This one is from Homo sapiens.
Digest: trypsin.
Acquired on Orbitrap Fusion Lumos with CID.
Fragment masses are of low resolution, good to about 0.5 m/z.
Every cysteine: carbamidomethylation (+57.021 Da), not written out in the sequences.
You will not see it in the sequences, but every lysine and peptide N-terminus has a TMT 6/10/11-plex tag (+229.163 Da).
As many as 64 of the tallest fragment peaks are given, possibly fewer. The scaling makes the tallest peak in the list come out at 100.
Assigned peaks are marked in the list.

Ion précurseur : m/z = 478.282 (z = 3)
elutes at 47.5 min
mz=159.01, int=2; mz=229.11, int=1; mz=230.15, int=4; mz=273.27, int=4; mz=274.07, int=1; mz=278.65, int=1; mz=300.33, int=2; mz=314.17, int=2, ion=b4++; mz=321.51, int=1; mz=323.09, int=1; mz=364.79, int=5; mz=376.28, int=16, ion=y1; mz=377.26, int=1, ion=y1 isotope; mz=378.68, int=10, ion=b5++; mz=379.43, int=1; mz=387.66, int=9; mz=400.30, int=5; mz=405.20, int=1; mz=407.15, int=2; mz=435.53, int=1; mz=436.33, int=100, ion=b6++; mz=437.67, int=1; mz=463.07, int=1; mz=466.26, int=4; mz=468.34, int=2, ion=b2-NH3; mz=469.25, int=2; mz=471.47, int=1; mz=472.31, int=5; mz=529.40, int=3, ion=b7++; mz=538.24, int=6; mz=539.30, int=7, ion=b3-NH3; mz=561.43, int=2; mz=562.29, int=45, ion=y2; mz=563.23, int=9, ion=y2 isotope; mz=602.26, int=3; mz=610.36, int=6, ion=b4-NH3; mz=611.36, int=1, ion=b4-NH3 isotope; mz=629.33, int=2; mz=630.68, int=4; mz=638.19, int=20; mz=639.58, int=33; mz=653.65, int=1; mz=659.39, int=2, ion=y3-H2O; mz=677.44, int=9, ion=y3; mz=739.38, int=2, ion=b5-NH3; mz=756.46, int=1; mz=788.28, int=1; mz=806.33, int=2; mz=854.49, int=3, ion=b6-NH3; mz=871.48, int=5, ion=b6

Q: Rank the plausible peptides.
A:
* RVAAEDWK [99%]

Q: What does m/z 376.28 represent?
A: The annotation at m/z 376.28 is y1, which stands for the last residue (K), charge 1+.

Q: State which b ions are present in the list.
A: b4, b5, b6 and b7.

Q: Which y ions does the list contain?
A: y1, y2 and y3.